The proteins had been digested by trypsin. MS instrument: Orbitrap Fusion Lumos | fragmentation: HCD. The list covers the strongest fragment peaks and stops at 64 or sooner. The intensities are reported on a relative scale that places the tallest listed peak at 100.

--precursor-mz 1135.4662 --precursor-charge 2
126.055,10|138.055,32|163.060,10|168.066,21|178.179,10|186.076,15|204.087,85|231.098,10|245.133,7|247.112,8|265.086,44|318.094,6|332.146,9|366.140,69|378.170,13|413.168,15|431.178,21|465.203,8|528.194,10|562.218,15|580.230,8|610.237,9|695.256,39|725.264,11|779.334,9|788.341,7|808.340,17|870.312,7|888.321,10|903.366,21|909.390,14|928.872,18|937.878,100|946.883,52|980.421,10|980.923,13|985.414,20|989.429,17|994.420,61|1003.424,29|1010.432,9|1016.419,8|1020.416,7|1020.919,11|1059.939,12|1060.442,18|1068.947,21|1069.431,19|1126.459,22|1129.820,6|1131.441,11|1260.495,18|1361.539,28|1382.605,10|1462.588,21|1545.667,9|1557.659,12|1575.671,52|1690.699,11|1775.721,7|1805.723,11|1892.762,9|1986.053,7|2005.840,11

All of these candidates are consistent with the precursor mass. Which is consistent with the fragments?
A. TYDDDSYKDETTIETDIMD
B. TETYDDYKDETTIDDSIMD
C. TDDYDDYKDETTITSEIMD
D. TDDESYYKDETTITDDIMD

TETYDDYKDETTIDDSIMD, listed as B. b and y ions that find a matching peak: 8 for A, 32 for B, 8 for C and 7 for D.

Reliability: high
Matched peaks:
| m/z | ion |
|---|---|
| 265.09 | y2 |
| 378.17 | y3 |
| 465.20 | y4 |
| 580.23 | y5 |
| 695.26 | y6 |
| 808.34 | y7 |
| 909.39 | y8 |
| 1010.43 | y9 |
| 1382.61 | y12 |
| 1545.67 | y13 |
| 1775.72 | y15 |
| 1020.42 | y17(2+) |
| 231.10 | b2 |
| 332.15 | b3 |
| 610.24 | b5 |
| 725.26 | b6 |
| 888.32 | b7 |
| 1016.42 | b8 |
| 1131.44 | b9 |
| 1260.50 | b10 |
| 1361.54 | b11 |
| 1462.59 | b12 |
| 1575.67 | b13 |
| 788.34 | b13(2+) |
| 1690.70 | b14 |
| 1805.72 | b15 |
| 903.37 | b15(2+) |
| 1892.76 | b16 |
| 946.88 | b16(2+) |
| 2005.84 | b17 |
| 1003.42 | b17(2+) |
| 1068.95 | b18(2+) |
| 562.22 | y5-18 |
| 870.31 | b7-18 |
| 1557.66 | b13-18 |
| 779.33 | b13-18(2+) |
| 937.88 | b16-18(2+) |
| 994.42 | b17-18(2+) |
| 1059.94 | b18-18(2+) |
| 1126.46 | parent-18(2+) |
| 245.13 | internal IM |
| 318.09 | internal DDS |
| 431.18 | internal IDDS |
| 1020.92 | y17(2+) isotope |
| 1060.44 | b18-18(2+) isotope |